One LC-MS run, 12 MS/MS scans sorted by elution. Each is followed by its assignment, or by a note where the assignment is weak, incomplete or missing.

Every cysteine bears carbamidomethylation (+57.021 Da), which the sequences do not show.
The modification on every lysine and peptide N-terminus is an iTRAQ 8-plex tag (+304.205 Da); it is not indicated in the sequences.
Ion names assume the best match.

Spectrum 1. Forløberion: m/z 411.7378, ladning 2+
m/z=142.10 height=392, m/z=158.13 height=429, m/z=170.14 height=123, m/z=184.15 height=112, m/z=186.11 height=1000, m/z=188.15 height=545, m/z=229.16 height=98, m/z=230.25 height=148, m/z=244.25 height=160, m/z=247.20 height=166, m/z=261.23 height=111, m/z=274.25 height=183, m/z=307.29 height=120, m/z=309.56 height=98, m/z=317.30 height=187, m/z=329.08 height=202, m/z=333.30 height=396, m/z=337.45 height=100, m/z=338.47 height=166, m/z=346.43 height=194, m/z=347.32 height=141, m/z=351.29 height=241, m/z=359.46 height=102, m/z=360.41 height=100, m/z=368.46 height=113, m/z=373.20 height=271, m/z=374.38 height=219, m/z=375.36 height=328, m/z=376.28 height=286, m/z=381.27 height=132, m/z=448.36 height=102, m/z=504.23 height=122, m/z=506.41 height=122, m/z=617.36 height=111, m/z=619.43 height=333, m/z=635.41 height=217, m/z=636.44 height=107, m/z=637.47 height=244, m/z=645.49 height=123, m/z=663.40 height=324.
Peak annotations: none made
Rank 1: no reliable match

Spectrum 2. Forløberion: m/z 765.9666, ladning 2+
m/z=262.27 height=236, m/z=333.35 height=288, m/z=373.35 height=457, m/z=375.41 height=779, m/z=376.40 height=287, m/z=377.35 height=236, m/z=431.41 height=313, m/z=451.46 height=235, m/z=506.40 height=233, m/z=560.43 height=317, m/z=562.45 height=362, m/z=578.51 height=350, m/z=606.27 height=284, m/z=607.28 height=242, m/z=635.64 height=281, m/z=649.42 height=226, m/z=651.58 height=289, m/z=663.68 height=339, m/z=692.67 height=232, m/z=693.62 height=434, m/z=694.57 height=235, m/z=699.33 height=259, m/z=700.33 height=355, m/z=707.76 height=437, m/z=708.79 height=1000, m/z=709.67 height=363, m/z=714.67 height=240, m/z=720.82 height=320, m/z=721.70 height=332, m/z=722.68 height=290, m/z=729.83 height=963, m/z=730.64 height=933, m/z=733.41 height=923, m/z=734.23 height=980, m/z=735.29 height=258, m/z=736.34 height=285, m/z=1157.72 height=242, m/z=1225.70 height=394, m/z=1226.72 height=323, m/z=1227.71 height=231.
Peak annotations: none made
Rank 1: unassigned

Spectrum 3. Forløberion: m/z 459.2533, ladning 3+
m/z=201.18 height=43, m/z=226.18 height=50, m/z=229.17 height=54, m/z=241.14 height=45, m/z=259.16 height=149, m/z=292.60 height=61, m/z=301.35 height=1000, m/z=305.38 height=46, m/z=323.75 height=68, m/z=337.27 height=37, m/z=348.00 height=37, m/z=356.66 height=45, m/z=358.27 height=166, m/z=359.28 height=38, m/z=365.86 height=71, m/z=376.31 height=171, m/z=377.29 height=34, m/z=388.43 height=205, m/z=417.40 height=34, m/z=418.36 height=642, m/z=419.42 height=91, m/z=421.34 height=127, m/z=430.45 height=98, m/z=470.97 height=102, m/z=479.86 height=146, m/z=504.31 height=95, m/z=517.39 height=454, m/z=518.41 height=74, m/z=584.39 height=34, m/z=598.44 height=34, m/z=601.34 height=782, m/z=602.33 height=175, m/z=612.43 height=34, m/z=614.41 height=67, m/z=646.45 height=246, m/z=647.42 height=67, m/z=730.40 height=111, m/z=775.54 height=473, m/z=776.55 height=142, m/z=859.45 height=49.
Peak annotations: 376.31 [y3 +SNR]; 504.31 [y4 +Q]; 301.35 [y5(2+) +P]; 730.40 [y6 +E]; 365.86 [y6(2+)]; 859.45 [y7 +E]; 430.45 [y7(2+)]; 479.86 [y8(2+) +V]; 418.36 [b1 +I]; 517.39 [b2 +V]; 646.45 [b3 +E]; 775.54 [b4 +E]; 388.43 [b4(2+)]; 358.27 [y3-H2O]; 421.34 [y7-H2O(2+)]; 470.97 [y8-H2O(2+)]; 601.34 [y5 or b8(2+)]; 377.29 [y3+i]; 419.42 [b1+i]; 518.41 [b2+i]; 647.42 [b3+i]; 776.55 [b4+i]
Rank 1: IVEEPQSNR
Assignment confidence: 99%

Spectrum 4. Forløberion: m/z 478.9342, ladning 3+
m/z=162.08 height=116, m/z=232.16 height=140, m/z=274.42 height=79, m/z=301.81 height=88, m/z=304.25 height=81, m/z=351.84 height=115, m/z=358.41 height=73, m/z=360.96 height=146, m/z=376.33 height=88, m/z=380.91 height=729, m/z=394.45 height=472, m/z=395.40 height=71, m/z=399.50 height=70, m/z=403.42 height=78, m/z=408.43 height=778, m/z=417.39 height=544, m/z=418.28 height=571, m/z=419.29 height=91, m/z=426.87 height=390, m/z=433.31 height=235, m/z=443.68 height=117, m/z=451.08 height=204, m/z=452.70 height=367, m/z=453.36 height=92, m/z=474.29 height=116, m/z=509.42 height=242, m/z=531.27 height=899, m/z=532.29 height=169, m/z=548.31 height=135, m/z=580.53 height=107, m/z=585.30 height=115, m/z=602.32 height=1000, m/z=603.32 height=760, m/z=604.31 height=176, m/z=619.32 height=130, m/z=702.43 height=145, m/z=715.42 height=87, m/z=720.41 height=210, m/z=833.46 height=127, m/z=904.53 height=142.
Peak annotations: 304.25 [y2 +ER]; 418.28 [y3 +N]; 531.27 [y4 +L]; 602.32 [y5 +A]; 301.81 [y5(2+)]; 715.42 [y6 +L]; 358.41 [y6(2+)]; 433.31 [b1 +Q]; 619.32 [b3 +GE]; 720.41 [b4 +T]; 833.46 [b5 +L]; 417.39 [b5(2+)]; 904.53 [b6 +A]; 452.70 [b6(2+)]; 509.42 [b7(2+) +L]; 585.30 [y5-NH3]; 702.43 [b4-H2O]; 408.43 [b5-H2O(2+) or y7(2+)]; 419.29 [y3+i]; 532.29 [y4+i]
Rank 1: QGETLALNER
Assignment confidence: 99%

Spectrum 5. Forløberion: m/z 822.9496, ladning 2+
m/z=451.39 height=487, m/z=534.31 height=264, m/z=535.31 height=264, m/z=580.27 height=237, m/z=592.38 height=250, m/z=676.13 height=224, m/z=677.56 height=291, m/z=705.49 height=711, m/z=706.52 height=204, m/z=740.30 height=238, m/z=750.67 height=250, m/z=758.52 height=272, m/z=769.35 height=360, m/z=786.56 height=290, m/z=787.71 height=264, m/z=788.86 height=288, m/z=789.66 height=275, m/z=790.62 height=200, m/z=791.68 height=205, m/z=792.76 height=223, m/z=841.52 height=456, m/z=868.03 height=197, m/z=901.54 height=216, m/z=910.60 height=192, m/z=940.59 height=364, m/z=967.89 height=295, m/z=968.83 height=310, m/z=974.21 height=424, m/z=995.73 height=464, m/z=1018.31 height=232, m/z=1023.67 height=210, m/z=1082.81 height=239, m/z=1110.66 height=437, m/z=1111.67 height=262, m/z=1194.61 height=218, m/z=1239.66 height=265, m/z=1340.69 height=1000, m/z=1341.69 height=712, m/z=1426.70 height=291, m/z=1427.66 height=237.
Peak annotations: 451.39 [y1 +K]; 580.27 [y2 +E]; 740.30 [y3 +C]; 841.52 [y4 +T]; 940.59 [y5 +V]; 1110.66 [y7 +GL]; 1239.66 [y8 +E]; 535.31 [b2 +TE]; 592.38 [b3 +G]; 705.49 [b4 +L]; 1194.61 [b8]; 786.56 [b5-H2O]; 706.52 [b4+i]; 1111.67 [y7+i]
Rank 1: TEGLVTCEK
Assignment confidence: 90%

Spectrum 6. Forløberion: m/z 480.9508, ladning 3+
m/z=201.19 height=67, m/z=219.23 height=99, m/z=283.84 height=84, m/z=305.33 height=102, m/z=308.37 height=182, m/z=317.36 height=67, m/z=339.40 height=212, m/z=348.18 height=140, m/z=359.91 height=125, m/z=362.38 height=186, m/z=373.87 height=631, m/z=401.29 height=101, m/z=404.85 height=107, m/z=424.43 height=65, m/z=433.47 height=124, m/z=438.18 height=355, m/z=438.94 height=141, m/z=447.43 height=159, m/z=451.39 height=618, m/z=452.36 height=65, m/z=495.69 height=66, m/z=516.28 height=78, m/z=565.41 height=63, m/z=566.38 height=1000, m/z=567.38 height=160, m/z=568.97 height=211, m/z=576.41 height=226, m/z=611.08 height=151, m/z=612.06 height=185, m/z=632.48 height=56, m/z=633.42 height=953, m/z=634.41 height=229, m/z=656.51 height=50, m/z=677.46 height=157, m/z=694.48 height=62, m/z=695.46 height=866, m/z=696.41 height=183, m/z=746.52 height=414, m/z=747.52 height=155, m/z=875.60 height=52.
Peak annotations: 451.39 [y1 +K]; 566.38 [y2 +D]; 283.84 [y2(2+)]; 695.46 [y3 +E]; 348.18 [y3(2+)]; 404.85 [y4(2+) +I]; 433.47 [y5(2+) +G]; 362.38 [b1 +G]; 576.41 [b3 +IT]; 633.42 [b4 +G]; 317.36 [b4(2+)]; 746.52 [b5 +I]; 373.87 [b5(2+)]; 875.60 [b6 +E]; 438.18 [b6(2+)]; 495.69 [b7(2+) +D]; 677.46 [y3-H2O]; 424.43 [y5-H2O(2+)]; 308.37 [b4-H2O(2+)]; 447.43 [a2]; 452.36 [y1+i]; 567.38 [y2+i]; 634.41 [b4+i]; 696.41 [y3+i]; 747.52 [b5+i]
Rank 1: GITGIEDK
Assignment confidence: 90%

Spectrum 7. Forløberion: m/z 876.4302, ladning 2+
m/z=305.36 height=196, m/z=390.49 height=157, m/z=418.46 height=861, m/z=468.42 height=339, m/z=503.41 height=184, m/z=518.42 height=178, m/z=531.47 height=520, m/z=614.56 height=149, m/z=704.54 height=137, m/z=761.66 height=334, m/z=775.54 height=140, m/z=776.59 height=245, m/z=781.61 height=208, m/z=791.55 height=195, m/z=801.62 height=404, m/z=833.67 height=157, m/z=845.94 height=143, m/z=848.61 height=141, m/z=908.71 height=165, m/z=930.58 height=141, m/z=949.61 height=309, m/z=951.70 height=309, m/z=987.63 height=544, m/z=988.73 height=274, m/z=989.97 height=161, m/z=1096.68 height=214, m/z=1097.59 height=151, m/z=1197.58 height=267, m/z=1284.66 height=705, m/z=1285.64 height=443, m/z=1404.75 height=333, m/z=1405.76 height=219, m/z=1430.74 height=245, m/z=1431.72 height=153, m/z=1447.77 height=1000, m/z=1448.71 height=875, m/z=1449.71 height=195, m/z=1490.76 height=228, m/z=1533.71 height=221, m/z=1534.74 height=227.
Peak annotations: 518.42 [y4]; 704.54 [y6 +GE]; 791.55 [y7 +S]; 949.61 [y9 +SA]; 1096.68 [y10 +F]; 1197.58 [y11 +T]; 1284.66 [y12 +S]; 468.42 [b1 +Y]; 1430.74 [b11-H2O]; 775.54 [a4]; 1097.59 [y10+i]; 1285.64 [y12+i]; 1431.72 [b11-H2O+i]
Rank 1: YSTFSASGETIER
Assignment confidence: 80%

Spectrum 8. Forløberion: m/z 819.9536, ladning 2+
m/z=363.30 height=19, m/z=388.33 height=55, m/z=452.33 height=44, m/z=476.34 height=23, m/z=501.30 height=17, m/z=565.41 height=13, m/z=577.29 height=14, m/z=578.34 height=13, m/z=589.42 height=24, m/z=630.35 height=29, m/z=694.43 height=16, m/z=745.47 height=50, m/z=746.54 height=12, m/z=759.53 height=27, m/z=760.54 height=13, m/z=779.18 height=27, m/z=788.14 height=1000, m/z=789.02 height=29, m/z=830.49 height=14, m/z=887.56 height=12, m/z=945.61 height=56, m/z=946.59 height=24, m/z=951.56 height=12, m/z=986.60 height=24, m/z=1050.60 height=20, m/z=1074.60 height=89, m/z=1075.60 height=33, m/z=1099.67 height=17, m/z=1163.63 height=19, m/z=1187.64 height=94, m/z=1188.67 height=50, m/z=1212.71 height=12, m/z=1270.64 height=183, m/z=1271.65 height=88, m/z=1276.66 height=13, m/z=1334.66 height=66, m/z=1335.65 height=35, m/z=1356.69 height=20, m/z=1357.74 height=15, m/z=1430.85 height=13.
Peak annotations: 476.34 [y4]; 589.42 [y5 +I]; 745.47 [y7 +GV]; 945.61 [y9 +EA]; 1074.60 [y10 +E]; 1187.64 [y11 +I]; 452.33 [b1 +M[Oxidation]]; 565.41 [b2 +I]; 694.43 [b3 +E]; 951.56 [b6 +EAG]; 1050.60 [b7 +V]; 746.54 [y7+i]; 946.59 [y9+i]; 1075.60 [y10+i]; 1188.67 [y11+i]
Rank 1: M[Oxidation]IEEAGVIISTR
Assignment confidence: 99%

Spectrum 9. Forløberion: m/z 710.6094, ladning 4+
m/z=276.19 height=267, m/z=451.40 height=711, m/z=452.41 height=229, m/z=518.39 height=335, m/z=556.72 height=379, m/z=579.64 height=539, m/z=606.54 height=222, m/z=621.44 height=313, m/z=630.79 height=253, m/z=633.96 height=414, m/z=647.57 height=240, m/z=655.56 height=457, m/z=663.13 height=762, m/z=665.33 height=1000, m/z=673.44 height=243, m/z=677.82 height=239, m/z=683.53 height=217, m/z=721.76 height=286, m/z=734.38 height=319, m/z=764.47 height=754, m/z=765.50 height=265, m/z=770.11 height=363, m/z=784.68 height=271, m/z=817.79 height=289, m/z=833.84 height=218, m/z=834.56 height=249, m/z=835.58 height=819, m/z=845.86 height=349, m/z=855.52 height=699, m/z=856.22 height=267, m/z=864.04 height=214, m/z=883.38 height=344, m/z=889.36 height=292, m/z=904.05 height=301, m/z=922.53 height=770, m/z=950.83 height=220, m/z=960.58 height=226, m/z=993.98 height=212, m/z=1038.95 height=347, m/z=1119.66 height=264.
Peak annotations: 276.19 [y2 +TR]; 518.39 [y4 +EL]; 665.33 [y5 +M[Oxidation]]; 764.47 [y6 +V]; 835.58 [y7 +A]; 922.53 [y8 +S]; 579.64 [y15(3+)]; 621.44 [b7(2+)]; 770.11 [b10(2+) +LLA]; 834.56 [b11(2+) +E]; 556.72 [b11(3+)]; 1038.95 [b15(2+)]; 817.79 [b18(3+) +VM[Oxidation]E]; 855.52 [b19(3+) +L]; 889.36 [b20(3+) +T]; 950.83 [b13-H2O(2+)]; 993.98 [b14-H2O(2+)]; 677.82 [b8(2+) or y12-H2O(2+)]; 734.38 [b9(2+) or y13-H2O(2+)]; 765.50 [y6+i]
Rank 1: EREEQQHLLAESYSAVM[Oxidation]ELTR
Assignment confidence: 99%

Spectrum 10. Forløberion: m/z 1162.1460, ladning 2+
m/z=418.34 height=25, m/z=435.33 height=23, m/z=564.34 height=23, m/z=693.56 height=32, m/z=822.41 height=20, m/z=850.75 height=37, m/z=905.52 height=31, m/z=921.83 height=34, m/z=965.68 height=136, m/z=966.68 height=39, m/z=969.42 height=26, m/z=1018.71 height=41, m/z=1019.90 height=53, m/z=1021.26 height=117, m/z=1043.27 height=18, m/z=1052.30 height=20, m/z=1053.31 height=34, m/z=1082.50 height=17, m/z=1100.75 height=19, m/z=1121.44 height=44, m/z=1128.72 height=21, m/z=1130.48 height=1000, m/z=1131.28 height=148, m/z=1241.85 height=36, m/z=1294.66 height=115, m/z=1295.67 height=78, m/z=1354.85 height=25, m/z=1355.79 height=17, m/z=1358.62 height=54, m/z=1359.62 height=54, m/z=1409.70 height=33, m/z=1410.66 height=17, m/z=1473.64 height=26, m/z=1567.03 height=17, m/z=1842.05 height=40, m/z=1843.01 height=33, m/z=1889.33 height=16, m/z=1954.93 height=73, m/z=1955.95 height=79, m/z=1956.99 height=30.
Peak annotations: 435.33 [y3 +FIR]; 564.34 [y4 +E]; 693.56 [y5 +E]; 822.41 [y6 +E]; 969.42 [y7 +M[Oxidation]]; 1082.50 [y8 +L]; 1358.62 [y10 +YL]; 1473.64 [y11 +D]; 850.75 [b2 +IK]; 965.68 [b3 +D]; 1128.72 [b4 +Y]; 1241.85 [b5 +L]; 1354.85 [b6 +L]; 1018.71 [b11(2+)]; 1100.75 [a4]; 966.68 [b3+i]; 1355.79 [b6+i]; 1359.62 [y10+i]
Rank 1: IKDYLLM[Oxidation]EEEFIR
Assignment confidence: 99%

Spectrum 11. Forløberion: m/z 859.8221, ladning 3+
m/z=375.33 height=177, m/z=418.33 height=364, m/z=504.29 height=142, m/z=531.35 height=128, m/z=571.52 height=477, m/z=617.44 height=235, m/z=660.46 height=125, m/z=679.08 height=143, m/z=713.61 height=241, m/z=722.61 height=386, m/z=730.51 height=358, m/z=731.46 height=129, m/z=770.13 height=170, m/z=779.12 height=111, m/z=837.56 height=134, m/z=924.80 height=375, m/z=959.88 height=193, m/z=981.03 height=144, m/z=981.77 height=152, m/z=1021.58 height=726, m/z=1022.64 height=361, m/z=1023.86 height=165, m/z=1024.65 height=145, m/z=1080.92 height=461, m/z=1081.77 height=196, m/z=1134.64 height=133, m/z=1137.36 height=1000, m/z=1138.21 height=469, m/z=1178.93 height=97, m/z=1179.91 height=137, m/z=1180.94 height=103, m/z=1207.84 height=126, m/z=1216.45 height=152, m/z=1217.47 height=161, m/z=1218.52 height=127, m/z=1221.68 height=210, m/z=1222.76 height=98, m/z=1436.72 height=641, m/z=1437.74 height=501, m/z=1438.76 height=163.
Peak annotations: 375.33 [y3 +ISR]; 504.29 [y4 +E]; 617.44 [y5 +I]; 730.51 [y6 +L]; 1021.58 [y8 +YQ]; 1134.64 [y9 +I]; 1221.68 [y10 +S]; 1436.72 [y12 +SQ]; 959.88 [y16(2+)]; 1080.92 [y18(2+) +LE]; 418.33 [b1 +L]; 531.35 [b2 +L]; 660.46 [b3 +E]; 571.52 [b7(2+)]; 679.08 [b9(2+) +SQ]; 722.61 [b10(2+) +S]; 779.12 [b11(2+) +I]; 924.80 [b13(2+) +YQ]; 981.03 [b14(2+) +L]; 713.61 [b10-H2O(2+)]; 770.13 [b11-H2O(2+)]; 731.46 [y6+i]; 1022.64 [y8+i]; 1222.76 [y10+i]; 1437.74 [y12+i]
Rank 1: LLERPLDSQSIYQLIEISR
Assignment confidence: 99%

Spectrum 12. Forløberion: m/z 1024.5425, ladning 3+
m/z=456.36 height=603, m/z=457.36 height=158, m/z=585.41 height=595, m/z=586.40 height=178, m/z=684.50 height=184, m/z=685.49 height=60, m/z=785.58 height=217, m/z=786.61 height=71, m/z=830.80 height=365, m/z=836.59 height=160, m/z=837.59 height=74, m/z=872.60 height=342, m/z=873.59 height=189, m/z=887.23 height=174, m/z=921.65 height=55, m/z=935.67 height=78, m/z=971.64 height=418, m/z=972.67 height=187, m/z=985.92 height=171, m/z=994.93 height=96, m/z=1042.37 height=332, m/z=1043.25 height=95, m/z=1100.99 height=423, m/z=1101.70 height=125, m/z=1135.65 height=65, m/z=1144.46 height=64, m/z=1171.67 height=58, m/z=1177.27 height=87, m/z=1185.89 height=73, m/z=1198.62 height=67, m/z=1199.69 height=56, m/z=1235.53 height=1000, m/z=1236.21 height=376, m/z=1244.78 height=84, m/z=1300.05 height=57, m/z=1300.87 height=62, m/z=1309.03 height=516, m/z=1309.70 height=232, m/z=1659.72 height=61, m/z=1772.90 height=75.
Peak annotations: 456.36 [y4]; 585.41 [y5 +E]; 684.50 [y6 +V]; 785.58 [y7 +T]; 872.60 [y8 +S]; 971.64 [y9 +V]; 1171.67 [y11 +SI]; 921.65 [b6]; 1198.62 [b8 +NY]; 830.80 [b12(2+)]; 1772.90 [b13 +I]; 887.23 [b13(2+)]; 994.93 [b15(2+) +QS]; 1100.99 [b17(2+) +IV]; 1144.46 [b18(2+) +S]; 1309.03 [b21(2+) +TVE]; 1042.37 [b16-H2O(2+)]; 1185.89 [b19-H2O(2+)]; 1235.53 [b20-H2O(2+)]; 985.92 [b15-H2O(2+) or b15-NH3(2+)]; 457.36 [y4+i]; 586.40 [y5+i]; 685.49 [y6+i]; 786.61 [y7+i]; 873.59 [y8+i]; 972.67 [y9+i]; 1199.69 [b8+i]
Rank 1: VFQGNANYAENFIQSIVSTVEPALR
Assignment confidence: 99%

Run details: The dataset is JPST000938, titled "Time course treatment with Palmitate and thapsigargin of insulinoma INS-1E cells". The sample material stems from Rattus rattus. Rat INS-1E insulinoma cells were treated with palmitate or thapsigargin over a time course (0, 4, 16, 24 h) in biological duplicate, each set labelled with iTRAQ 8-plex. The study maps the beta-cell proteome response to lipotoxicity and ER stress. Experimental condition: material: INS-1E insulinoma cells; strain: INS-1E. Proteins were digested with trypsin. Fragmentation was carried out by CID, with LTQ Orbitrap Velos as the instrument. Fragment masses are of low resolution, good to about 0.5 m/z.